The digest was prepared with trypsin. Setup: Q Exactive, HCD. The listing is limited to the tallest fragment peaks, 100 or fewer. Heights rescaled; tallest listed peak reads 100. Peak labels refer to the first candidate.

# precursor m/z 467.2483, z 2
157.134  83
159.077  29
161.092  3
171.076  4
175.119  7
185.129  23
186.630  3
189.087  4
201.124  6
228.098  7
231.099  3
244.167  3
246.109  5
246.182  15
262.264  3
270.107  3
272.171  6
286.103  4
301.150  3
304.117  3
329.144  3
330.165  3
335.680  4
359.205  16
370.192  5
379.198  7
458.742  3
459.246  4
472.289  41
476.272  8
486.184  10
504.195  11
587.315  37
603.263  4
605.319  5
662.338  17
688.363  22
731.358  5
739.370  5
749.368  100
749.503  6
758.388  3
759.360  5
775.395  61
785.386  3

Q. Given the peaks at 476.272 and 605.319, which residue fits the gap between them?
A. Observed 129.047, residue mass 129.043, matched to glutamate (E).

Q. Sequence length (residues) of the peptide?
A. The peptide is 9 residues long.

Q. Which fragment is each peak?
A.
m/z 157.13: a2
m/z 185.13: b2
m/z 201.12: internal LS
m/z 231.10: internal ET
m/z 244.17: a3
m/z 246.18: y2
m/z 330.17: internal TEV
m/z 459.25: y4-NH3
m/z 476.27: y4
m/z 605.32: y5
m/z 662.34: y6
m/z 731.36: y7-H2O
m/z 749.37: y7

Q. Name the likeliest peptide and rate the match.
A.
* ALSGETEVK (0.99)

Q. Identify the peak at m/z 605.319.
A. m/z 605.319: y5, the last 5 residues (ETEVK), charge 1+.